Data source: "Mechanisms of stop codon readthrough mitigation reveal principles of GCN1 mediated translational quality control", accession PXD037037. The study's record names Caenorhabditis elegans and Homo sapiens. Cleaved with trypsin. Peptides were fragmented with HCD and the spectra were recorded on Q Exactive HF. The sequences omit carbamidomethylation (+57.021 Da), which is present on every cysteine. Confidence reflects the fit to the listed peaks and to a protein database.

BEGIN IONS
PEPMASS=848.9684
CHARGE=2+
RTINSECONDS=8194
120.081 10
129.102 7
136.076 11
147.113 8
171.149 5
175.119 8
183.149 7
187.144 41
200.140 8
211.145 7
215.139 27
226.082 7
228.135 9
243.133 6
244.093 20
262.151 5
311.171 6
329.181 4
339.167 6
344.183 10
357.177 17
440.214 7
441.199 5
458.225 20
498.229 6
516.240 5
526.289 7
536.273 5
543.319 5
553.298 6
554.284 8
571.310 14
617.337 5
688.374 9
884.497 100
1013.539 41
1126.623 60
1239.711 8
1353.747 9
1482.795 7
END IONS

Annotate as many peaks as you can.
175.119 [y1] | 262.151 [y2] | 617.337 [y5] | 688.374 [y6] | 884.497 [y8] | 1013.539 [y9] | 1126.623 [y10] | 1239.711 [y11] | 1353.747 [y12] | 1482.795 [y13] | 215.139 [b2] | 344.183 [b3] | 458.225 [b4] | 571.310 [b5] | 440.214 [b4-H2O] | 441.199 [b4-NH3] | 553.298 [b5-H2O] | 554.284 [b5-NH3] | 187.144 [a2] | 543.319 [a5] | 200.140 [int. NI-CO] | 226.082 [int. EN-H2O] | 228.135 [int. NI] | 243.133 [int. IE] | 244.093 [int. EN] | 339.167 [int. IEN-H2O] | 357.177 [int. IEN]

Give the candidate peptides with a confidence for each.
TIENILEPVAQQVSR, 99%

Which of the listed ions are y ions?
y1, y2, y5, y6, y8, y9, y10, y11, y12 and y13.

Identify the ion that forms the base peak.
The signal at m/z 884.497 corresponds to y8, namely the last 8 residues (PVAQQVSR), charge 1+.

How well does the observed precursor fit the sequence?
m/z (calc) = 848.9651; error = +3.9 ppm.